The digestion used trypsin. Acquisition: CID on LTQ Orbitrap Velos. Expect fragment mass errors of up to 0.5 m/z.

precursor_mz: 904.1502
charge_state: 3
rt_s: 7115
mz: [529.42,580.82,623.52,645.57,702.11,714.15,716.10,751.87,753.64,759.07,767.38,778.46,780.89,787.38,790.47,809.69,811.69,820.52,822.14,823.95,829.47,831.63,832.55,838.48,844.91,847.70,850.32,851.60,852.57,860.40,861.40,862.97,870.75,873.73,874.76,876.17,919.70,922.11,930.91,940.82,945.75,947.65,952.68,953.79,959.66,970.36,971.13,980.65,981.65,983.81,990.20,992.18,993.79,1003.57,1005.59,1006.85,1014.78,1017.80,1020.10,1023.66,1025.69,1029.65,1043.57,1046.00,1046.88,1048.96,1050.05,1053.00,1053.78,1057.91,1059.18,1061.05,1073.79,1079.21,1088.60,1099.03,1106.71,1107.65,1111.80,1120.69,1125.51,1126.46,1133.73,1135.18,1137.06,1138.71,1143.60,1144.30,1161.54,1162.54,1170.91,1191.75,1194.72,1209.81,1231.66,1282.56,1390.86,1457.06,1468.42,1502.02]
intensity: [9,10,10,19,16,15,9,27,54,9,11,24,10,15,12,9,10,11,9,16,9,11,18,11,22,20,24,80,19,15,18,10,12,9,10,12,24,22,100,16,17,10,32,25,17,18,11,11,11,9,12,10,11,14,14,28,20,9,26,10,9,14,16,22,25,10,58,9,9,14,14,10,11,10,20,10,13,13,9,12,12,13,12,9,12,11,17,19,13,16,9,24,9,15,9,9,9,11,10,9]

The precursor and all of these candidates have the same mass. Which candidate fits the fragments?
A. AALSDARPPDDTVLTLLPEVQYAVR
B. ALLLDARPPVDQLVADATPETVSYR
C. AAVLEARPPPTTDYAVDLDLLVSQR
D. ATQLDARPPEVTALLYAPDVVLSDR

Result: B, ALLLDARPPVDQLVADATPETVSYR. Matched b and y ions stand at 1 for A, 21 for B, 5 for C and 6 for D.

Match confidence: 99%
Annotation:
y7 851.60
y8 952.68
y9 1023.66
y10 1138.71
y11 1209.81
y19++ 1057.91
b7 753.64
b9 947.65
b10 1046.88
b12++ 645.57
b13++ 702.11
b14 1502.02
b14++ 751.87
b15++ 787.38
b16++ 844.91
b18++ 930.91
y7 13C 852.57